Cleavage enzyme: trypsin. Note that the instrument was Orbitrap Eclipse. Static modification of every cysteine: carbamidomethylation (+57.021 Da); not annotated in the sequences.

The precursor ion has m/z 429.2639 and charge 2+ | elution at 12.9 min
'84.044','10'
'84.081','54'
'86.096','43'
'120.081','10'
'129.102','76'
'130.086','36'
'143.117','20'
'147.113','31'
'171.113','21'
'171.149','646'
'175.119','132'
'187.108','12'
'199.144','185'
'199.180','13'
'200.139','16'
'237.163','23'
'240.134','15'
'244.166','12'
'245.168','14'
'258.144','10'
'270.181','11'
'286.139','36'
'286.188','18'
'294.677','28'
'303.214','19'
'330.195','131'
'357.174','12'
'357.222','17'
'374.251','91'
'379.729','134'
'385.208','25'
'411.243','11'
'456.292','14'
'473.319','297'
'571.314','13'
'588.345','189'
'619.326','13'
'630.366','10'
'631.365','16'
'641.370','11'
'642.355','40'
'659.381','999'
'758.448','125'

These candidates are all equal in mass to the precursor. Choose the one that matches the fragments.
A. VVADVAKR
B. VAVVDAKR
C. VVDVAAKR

The peptide is VVADVAKR (A). In terms of matched b and y ions, the counts are 14 for A, 9 for B and 8 for C.

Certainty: secure
Annotated peaks: 84.081 Imm-K-NH3; 143.117 int(VA-CO); 171.113 int(VA); 171.149 a_2+; 175.119 y_1+; 199.144 b_2+; 200.139 int(AK); 237.163 y_4++; 270.181 b_3+; 286.139 int(VAD); 286.188 y_2-NH3+; 294.677 y_5++; 303.214 y_2+; 330.195 y_6++; 357.174 int(ADVA); 357.222 y_3-NH3+; 374.251 y_3+; 379.729 y_7++; 385.208 b_4+; 456.292 y_4-NH3+; 473.319 y_4+; 571.314 y_5-NH3+; 588.345 y_5+; 641.370 y_6-H2O+; 642.355 y_6-NH3+; 659.381 y_6+; 758.448 y_7+